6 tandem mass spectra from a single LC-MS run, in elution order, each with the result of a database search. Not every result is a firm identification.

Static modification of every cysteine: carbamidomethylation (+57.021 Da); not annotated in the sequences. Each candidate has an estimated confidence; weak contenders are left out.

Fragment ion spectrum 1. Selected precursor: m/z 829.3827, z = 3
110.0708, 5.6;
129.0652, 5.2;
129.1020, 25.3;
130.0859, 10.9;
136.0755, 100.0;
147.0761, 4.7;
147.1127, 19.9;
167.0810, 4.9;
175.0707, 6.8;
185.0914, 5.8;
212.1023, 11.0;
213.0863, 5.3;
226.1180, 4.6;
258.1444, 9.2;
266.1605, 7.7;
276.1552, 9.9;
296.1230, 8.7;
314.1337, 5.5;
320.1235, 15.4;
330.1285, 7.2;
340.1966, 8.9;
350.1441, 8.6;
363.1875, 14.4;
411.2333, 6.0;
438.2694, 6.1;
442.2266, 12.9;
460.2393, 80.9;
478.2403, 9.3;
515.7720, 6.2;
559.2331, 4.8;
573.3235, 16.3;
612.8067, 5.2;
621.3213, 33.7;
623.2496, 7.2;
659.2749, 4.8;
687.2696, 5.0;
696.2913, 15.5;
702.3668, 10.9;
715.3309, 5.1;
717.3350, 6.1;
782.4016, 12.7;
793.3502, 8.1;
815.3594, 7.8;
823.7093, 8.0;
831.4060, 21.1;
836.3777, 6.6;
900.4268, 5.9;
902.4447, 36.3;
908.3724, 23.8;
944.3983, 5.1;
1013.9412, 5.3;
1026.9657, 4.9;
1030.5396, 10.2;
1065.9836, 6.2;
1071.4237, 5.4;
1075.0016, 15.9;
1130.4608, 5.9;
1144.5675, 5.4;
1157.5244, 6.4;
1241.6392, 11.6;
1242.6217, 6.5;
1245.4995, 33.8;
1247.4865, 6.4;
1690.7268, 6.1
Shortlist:
#1 SSYPDHKEGEDPNKAEELPSEK: 0.99
Explained peaks: Imm-Y (136.0755), y4 (460.2393), y8 (902.4447), b11 (1245.4995), y11^2+ (621.3213), y1-18 (129.1020), y7 (831.4060), y1 (147.1127), y5 (573.3235), y19^2+ (1075.0016), b3-18 (320.1235), y3 (363.1875), y4-18 (442.2266), y11 (1241.6392), int(PN) (212.1023), y1-17 (130.0859), y6 (702.3668), y9 (1030.5396), y2 (276.1552), int(PDHK) (478.2403), y2-18 (258.1444), int(PNK) (340.1966), int(PSE-18) (296.1230), int(PDH) (350.1441), parent-17^3+ (823.7093), b7 (815.3594), int(HK) (266.1605), b11^2+ (623.2496), int(AEE) (330.1285), b2 (175.0707), y15^2+ (836.3777), y9^2+ (515.7720), y19-18^2+ (1065.9836), int(PNKA) (411.2333), b10 (1130.4608), y16^2+ (900.4268), int(PS) (185.0914), Imm-H (110.0708), int(PSE) (314.1337), y10 (1144.5675), int(PD) (213.0863), b18^2+ (1013.9412), y11-17^2+ (612.8067), b8 (944.3983), b6 (687.2696), int(PS-18) (167.0810), a6 (659.2749), a2 (147.0761)

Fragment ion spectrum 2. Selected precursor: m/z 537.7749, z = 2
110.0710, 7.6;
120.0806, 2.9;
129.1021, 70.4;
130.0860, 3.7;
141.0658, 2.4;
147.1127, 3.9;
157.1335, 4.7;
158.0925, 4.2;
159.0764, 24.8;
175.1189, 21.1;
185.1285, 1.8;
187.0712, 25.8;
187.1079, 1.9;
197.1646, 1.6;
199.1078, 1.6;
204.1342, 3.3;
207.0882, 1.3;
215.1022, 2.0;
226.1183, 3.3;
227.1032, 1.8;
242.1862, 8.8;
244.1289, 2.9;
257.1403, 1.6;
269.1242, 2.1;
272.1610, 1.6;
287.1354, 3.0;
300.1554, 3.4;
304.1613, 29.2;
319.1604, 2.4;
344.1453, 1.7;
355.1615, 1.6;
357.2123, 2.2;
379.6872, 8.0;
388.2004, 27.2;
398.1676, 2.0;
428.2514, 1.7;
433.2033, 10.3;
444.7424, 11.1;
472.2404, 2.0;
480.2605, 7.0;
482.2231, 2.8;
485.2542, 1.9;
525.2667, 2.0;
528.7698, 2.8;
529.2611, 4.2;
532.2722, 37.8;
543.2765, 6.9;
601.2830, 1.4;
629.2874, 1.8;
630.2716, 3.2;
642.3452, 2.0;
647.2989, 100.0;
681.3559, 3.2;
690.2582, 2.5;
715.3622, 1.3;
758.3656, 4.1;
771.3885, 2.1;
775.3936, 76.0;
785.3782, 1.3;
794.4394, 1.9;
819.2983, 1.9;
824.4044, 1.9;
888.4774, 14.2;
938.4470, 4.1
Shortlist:
#1 DALKDVEER: 0.99
Explained peaks: y5 (647.2989), y6 (775.3936), y4 (532.2722), y2 (304.1613), y6^2+ (388.2004), b2 (187.0712), a2 (159.0764), y1 (175.1189), y7 (888.4774), y7^2+ (444.7424), y3 (433.2033), int(LK) (242.1862), y6-17^2+ (379.6872), y8^2+ (480.2605), b5 (543.2765), int(AL-28) (157.1335), parent-17^2+ (529.2611), y1-17 (158.0925), y6-17 (758.3656), b3 (300.1554), y5-17 (630.2716), y2-17 (287.1354), int(KD) (244.1289), parent-18^2+ (528.7698), int(LKD) (357.2123), b7 (771.3885), int(KDVE) (472.2404), int(DV) (215.1022), b6 (642.3452), b5-18 (525.2667), int(DV-28) (187.1079), y5-18 (629.2874), int(AL) (185.1285), b4 (428.2514), int(DVE) (344.1453), a3 (272.1610)

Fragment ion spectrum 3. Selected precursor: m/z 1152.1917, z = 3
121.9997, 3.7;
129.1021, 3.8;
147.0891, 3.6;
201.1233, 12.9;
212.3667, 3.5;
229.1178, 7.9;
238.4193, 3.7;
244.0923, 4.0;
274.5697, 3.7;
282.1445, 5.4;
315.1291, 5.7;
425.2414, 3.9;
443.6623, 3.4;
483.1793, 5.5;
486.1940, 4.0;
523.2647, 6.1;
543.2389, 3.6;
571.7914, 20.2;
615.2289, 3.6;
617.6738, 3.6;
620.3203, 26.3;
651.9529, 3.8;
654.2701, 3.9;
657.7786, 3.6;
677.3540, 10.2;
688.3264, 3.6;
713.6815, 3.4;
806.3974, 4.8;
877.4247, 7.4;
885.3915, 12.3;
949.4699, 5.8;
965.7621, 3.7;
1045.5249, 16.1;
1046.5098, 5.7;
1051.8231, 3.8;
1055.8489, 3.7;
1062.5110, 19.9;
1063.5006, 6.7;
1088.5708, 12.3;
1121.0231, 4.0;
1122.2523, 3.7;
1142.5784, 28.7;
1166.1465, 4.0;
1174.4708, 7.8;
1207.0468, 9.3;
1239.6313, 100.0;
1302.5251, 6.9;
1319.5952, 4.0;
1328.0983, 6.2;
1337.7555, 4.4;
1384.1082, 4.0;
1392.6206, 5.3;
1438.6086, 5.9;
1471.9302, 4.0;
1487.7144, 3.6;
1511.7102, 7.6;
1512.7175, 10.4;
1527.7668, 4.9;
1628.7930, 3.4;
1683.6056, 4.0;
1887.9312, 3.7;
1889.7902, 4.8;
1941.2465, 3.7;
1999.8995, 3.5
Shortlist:
#1 EVAENQQNQSSDPEEEKGSQPPPAAESQSSLR via the M+1 peak: 0.55
#2 EVAENQQ[Deamidated]NQSSDPEEEKGSQPPPAAESQSSLR: 0.20
#3 EVAENQ[Deamidated]QNQSSDPEEEKGSQPPPAAESQSSLR: 0.05
#4 none of these: 0.20
Explained peaks (first sequence): y12 (1239.6313), y11 (1142.5784), y12^2+ (620.3203), y11^2+ (571.7914), y20^2+ (1062.5110), y10 (1045.5249), a2 (201.1233), y6 (677.3540), y23^2+ (1207.0468), b2 (229.1178), y8 (877.4247), y25^2+ (1328.0983), y10^2+ (523.2647), y18^2+ (949.4699), int(AEN) (315.1291), b3-18 (282.1445), y7 (806.3974), int(EN) (244.0923), y25-17^2+ (1319.5952), b6-17 (654.2701), b5 (543.2389)

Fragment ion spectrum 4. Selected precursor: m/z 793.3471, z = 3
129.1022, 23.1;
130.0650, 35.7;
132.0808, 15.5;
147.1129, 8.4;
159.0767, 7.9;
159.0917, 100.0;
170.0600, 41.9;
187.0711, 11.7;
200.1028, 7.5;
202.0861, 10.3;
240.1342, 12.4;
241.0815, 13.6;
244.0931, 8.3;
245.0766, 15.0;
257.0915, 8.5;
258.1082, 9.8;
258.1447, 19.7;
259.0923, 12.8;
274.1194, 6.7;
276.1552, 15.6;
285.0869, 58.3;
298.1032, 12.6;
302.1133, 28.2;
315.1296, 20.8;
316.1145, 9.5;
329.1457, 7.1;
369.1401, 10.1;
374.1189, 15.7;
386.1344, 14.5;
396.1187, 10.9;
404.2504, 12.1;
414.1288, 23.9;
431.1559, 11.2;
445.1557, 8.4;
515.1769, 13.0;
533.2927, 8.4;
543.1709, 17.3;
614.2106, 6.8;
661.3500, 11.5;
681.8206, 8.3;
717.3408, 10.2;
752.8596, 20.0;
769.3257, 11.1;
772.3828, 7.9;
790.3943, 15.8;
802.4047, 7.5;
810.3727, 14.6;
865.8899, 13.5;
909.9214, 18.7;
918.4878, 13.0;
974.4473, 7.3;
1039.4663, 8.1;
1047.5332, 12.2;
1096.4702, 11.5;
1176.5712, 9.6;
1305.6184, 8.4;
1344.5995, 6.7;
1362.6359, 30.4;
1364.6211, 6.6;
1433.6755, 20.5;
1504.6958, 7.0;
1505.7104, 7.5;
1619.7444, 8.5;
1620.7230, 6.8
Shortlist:
#1 WDEEAQDAAGEEEKEQEKEK: 0.99
Explained peaks: Imm-W (159.0917), y11 (1362.6359), b2 (302.1133), y1-18 (129.1022), int(AQD) (315.1296), y12 (1433.6755), y13^2+ (752.8596), y2-18 (258.1447), y16^2+ (909.9214), y6 (790.3943), int(DEE) (374.1189), y2 (276.1552), int(DE) (245.0766), y14^2+ (810.3727), int(EE-18) (241.0815), y15-17^2+ (865.8899), y7 (918.4878), int(EE) (259.0923), int(GEE-18) (298.1032), y8 (1047.5332), y3 (404.2504), int(DA) (187.0711), y5 (661.3500), y19^2+ (1096.4702), b3 (431.1559), y12^2+ (717.3408), int(EQ) (258.1082), y9 (1176.5712), int(GEE) (316.1145), y14 (1619.7444), y10 (1305.6184), int(DEEA) (445.1557), y1 (147.1129), y4 (533.2927), int(QD) (244.0931), y11^2+ (681.8206), y6-18 (772.3828), int(DA-28) (159.0767), int(AQ) (200.1028), y17^2+ (974.4473), int(EAQ) (329.1457), a2 (274.1194)

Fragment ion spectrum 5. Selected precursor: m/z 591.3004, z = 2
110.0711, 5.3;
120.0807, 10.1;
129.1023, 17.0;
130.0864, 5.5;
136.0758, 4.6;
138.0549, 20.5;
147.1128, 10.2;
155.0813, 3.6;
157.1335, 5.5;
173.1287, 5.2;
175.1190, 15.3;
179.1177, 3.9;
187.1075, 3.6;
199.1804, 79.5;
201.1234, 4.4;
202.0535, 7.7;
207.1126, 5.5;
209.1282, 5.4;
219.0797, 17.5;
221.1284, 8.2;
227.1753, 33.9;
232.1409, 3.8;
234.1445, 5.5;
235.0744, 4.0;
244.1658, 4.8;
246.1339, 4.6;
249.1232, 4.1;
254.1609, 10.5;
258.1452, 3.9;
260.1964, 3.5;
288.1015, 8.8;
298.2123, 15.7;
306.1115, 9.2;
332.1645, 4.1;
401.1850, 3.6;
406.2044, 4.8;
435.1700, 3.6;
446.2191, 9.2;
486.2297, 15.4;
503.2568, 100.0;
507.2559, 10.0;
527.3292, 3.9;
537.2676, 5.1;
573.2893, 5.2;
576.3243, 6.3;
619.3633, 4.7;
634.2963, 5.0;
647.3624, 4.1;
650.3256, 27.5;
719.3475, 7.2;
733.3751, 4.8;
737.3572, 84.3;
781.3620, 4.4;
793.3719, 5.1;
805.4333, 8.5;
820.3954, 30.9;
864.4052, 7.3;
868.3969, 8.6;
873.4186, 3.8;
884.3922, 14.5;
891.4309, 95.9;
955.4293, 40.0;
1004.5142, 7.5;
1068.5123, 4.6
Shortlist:
#1 IIAM[Oxidation]SFPSSGR: 0.99
Explained peaks: y5 (503.2568), y9-64 (891.4309), y7 (737.3572), a2 (199.1804), y9 (955.4293), b2 (227.1753), y8-64 (820.3954), y6 (650.3256), int(AM[Oxidation]) (219.0797), b3 (298.2123), y5-17 (486.2297), y1 (175.1190), y8 (884.3922), Imm-F (120.0807), int(AM[Oxidation]S) (306.1115), int(AM[Oxidation]S-18) (288.1015), y10-64 (1004.5142), y7-18 (719.3475), y4 (406.2044), y10 (1068.5123), int(IAM[Oxidation]) (332.1645), int(M[Oxidation]S) (235.0744), y2 (232.1409)

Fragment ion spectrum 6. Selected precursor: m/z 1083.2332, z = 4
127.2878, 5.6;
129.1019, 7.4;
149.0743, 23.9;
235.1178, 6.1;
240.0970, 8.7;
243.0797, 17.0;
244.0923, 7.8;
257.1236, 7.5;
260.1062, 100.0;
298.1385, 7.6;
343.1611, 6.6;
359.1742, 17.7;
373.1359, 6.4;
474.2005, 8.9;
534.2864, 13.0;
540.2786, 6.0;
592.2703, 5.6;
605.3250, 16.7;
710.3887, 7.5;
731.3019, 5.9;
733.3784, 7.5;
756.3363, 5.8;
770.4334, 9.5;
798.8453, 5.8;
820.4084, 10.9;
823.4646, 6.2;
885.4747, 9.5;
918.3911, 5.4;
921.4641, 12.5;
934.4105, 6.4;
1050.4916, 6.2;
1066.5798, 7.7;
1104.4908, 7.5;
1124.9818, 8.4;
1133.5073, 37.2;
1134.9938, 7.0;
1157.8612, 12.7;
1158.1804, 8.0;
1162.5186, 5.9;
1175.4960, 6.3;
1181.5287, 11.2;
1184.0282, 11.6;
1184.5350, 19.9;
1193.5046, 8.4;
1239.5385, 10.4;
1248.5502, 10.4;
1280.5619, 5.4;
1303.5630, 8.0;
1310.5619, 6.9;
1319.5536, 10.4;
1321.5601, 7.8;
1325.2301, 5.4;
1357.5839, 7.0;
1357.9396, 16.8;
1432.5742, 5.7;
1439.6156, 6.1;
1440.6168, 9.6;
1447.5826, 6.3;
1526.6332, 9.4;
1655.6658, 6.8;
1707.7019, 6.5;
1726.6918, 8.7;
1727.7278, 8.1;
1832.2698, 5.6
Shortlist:
#1 MQVDQEEPHVEEQQQQTPAENKAESEEMETSQAGSKDK: 0.90
Explained peaks: b2 (260.1062), y21^2+ (1133.5073), y22^2+ isotope (1184.5350), b3 (359.1742), b2-17 (243.0797), y6 (605.3250), y5 (534.2864), y9 (921.4641), y22^2+ (1184.0282), y11 (1181.5287), y8 (820.4084), y23-17^2+ (1239.5385), y13 isotope (1440.6168), y14 (1526.6332), b4 (474.2005), b10 (1193.5046), y21-17^2+ (1124.9818), y24-17^2+ (1303.5630), int(DQ) (244.0923), int(PAE) (298.1385), y7 (733.3784), int(QQ) (257.1236), y1-18 (129.1019), y36^3+ (1357.5839), y12 (1310.5619), y15 (1655.6658), int(QVD) (343.1611), b14 (1707.7019), int(DQE) (373.1359), b10-18 (1175.4960), y10 (1050.4916), y13 (1439.6156), int(PH) (235.1178), int(PAENK) (540.2786), b6 (731.3019), int(PHVEE) (592.2703), b15^2+ (918.3911)

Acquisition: The sample is from Homo sapiens. The sample: clinical group: histologically normal; time: adult; material: testis; extract: basic reversed-phase peptide fractionation; method: basic reversed-phase fractionation, LTQ Orbitrap Elite; fraction: 09. Proteolysis: trypsin. The method of fragmentation was HCD.